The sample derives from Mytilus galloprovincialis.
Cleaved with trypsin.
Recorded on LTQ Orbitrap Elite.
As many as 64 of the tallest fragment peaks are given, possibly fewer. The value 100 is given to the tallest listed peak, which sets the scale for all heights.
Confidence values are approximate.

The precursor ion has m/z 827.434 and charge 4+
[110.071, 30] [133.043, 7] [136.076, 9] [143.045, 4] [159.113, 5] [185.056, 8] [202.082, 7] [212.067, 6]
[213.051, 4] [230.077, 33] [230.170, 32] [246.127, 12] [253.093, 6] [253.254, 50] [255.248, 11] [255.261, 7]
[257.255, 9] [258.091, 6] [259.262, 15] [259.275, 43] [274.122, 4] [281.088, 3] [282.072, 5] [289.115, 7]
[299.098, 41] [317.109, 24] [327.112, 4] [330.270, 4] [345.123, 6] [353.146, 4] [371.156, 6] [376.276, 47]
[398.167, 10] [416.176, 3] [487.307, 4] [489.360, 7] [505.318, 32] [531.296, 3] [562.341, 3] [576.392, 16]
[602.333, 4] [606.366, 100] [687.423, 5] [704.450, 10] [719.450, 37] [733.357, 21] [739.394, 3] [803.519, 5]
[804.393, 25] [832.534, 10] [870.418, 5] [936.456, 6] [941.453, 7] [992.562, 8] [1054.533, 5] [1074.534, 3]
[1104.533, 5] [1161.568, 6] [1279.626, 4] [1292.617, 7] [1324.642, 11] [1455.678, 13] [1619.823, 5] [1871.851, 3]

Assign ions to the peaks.
y1 (376.276); y2 (489.360); y3 (576.392); y4 (704.450); y5 (803.519); b3 (531.296); b5 (733.357); b6 (804.393); b7 (941.453); b8 (1054.533); b13 (1619.823); b15^2 (936.456); y4-NH3 (687.423); imm. H (110.071); cleaved tag (230.170)

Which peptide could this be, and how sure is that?
1. (tmt)-ATESDAHLSHVLEHDFLDEQVQSIK(tmt) [99%]

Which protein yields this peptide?
Ferritin (MGAL_10B061171, A0A8B6GDF2), residues 174 to 198.

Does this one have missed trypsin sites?
The peptide contains none.

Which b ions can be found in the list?
b3, b5, b6, b7, b8, b13 and b15.